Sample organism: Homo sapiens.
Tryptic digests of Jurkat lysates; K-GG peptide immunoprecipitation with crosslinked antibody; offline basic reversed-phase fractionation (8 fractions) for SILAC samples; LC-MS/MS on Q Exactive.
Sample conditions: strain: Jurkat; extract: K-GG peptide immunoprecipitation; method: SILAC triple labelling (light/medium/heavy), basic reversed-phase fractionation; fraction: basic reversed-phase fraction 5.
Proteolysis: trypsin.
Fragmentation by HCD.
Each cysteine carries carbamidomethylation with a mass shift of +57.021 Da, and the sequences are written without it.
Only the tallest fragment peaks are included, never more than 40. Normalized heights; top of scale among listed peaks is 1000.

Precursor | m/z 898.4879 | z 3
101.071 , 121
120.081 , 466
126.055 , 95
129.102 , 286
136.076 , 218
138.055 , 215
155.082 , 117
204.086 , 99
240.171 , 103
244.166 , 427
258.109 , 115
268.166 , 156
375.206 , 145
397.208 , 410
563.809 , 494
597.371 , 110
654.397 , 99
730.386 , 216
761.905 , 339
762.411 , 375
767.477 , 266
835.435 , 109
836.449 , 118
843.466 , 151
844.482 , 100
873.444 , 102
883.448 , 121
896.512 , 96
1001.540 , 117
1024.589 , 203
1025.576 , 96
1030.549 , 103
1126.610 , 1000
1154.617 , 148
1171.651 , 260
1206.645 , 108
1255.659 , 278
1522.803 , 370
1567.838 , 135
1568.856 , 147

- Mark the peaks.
  101.071 imm(Q), 120.081 imm(F), 129.102 y1-H2O, 155.082 PG internal, 244.166 y2, 258.109 EQ internal, 268.166 PGI internal, 375.206 y3, 397.208 PGIE internal, 563.809 y9++, 654.397 b6, 730.386 y6, 761.905 y13++, 762.411 y13++ isotope, 767.477 b7, 835.435 y14++, 843.466 y7, 896.512 b8, 1024.589 b9, 1030.549 b18-H2O++, 1126.610 y9, 1154.617 b10-NH3, 1171.651 b10, 1255.659 y10, 1522.803 y13, 1567.838 b14

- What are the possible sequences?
  GIKNQLIEQFPGIEPWLNQIMPK (99%)

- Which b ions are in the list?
  b6, b7, b8, b9, b10 and b14.

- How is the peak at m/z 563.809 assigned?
  Peak m/z 563.809 -> y9++: the last 9 residues (PWLNQIMPK), charge 2+.

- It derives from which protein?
  Malignant T-cell-amplified sequence 1 (MCTS1, Q9ULC4), residues 24 to 46.

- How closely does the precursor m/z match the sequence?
  The m/z should be 898.4876 in theory, so the error is +0.3 ppm.